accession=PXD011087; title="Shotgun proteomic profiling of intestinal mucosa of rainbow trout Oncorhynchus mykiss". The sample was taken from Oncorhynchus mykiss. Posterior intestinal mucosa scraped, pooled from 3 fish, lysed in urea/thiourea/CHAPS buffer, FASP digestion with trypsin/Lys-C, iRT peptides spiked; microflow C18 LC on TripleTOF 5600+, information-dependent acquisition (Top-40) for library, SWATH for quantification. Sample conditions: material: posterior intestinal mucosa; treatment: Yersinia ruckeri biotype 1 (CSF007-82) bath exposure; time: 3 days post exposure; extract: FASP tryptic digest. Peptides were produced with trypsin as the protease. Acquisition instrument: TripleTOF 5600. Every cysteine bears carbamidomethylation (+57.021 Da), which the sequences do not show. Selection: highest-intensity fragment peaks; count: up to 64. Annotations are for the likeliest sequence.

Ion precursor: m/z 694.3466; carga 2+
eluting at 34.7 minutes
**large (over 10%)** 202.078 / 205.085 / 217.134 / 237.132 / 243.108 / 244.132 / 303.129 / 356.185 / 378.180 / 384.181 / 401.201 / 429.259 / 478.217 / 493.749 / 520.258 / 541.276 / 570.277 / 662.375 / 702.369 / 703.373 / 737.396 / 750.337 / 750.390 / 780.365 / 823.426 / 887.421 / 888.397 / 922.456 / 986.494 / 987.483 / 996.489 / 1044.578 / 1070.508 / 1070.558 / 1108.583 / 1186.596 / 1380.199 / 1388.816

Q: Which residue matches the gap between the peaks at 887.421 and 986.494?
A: A difference of 99.073 is observed; it matches valine (V), residue mass 99.068.

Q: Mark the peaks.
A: 244.132: y2-NH3 | 303.129: b3 | 384.181: b4-H2O | 493.749: y8^2 | 737.396: b7 | 823.426: y7-CH4SO | 887.421: y7 | 986.494: y8 | 1070.508: b9 | 1186.596: y10

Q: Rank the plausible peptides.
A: SNTVVHVWM[Oxidation]GNK [highly likely]

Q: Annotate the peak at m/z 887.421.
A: m/z 887.421: y7, the last 7 residues (HVWMGNK), charge 1+.